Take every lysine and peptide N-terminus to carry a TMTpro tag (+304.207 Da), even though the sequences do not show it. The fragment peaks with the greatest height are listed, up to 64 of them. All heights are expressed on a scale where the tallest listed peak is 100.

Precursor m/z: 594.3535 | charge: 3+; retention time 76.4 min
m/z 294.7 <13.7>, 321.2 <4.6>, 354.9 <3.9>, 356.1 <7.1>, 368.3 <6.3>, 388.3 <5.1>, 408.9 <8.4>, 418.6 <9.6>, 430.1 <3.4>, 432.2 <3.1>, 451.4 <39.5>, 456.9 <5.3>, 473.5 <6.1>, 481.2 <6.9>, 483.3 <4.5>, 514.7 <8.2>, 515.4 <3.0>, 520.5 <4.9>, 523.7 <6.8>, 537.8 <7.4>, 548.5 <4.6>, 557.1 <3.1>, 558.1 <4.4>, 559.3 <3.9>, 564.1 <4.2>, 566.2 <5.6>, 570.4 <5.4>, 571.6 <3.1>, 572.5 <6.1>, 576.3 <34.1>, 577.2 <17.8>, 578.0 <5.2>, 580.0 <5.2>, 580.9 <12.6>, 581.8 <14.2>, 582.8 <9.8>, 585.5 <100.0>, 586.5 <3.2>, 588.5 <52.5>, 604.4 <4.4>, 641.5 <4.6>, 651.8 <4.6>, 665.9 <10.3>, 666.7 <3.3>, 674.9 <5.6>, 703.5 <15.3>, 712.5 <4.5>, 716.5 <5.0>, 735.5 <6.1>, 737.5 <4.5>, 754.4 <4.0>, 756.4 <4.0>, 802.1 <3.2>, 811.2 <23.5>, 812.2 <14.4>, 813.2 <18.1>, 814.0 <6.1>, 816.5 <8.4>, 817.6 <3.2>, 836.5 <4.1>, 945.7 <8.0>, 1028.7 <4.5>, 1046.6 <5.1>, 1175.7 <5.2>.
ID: VAEVIETFHK (prob. 99%)
Mods: only the fixed ones
Chemical formula: C70[13C]14H135N15[15N]4O22
Theoretical neutral mass: 1780.0380 Da
Bond coverage: 7 of 9
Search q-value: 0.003
Organism: Drosophila melanogaster
Neutral mass: 1780.039 Da
Order taken from the database: V1-E3
Labelled peaks:
451.4,y1
588.5,y2
294.7,y2(2+)
735.5,y3
368.3,y3(2+)
836.5,y4
483.3,y5(2+)
604.4,b3
703.5,b4
816.5,b5
408.9,b5(2+)
945.7,b6
473.5,b6(2+)
1046.6,b7
665.9,b9(2+)
570.4,y2-H2O
1028.7,b7-H2O
514.7,b7-H2O(2+)
576.3,a3
817.6,b5 iso1

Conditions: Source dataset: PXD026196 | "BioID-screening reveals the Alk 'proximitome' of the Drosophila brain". The sample is from Drosophila melanogaster. Experimental condition: material: larval brain; extract: streptavidin pull-down of biotinylated proteins. Protease used: trypsin. For these measurements the instrument was Orbitrap Fusion Lumos and fragmentation was done by CID. Fragment m/z values are accurate only to about 0.5.